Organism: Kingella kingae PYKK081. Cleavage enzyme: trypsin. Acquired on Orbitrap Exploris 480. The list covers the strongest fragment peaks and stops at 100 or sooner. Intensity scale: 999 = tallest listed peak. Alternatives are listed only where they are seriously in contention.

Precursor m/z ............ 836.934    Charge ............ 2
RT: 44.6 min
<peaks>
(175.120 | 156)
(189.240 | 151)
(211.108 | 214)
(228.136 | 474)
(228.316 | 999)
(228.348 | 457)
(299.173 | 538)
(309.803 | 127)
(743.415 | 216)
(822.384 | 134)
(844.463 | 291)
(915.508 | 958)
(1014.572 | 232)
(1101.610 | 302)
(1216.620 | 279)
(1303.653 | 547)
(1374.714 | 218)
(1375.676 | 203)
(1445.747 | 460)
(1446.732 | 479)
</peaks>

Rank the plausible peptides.
VQAASDSVATAQVQAAR
Match confidence: firm

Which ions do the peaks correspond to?
175.120 [y1]; 743.415 [y7]; 844.463 [y8]; 915.508 [y9]; 1014.572 [y10]; 1101.610 [y11]; 1216.620 [y12]; 1303.653 [y13]; 1374.714 [y14]; 1445.747 [y15]; 228.136 [b2]; 299.173 [b3]; 211.108 [b2-NH3]

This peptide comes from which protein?
TraB family (NCTC10529_00785, A0AAX2J2S2), residues 28 to 44.

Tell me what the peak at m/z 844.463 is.
The peak at m/z 844.463 is assigned to y8, which represents the last 8 residues (TAQVQAAR), charge 1+.

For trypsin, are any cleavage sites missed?
Count: 0.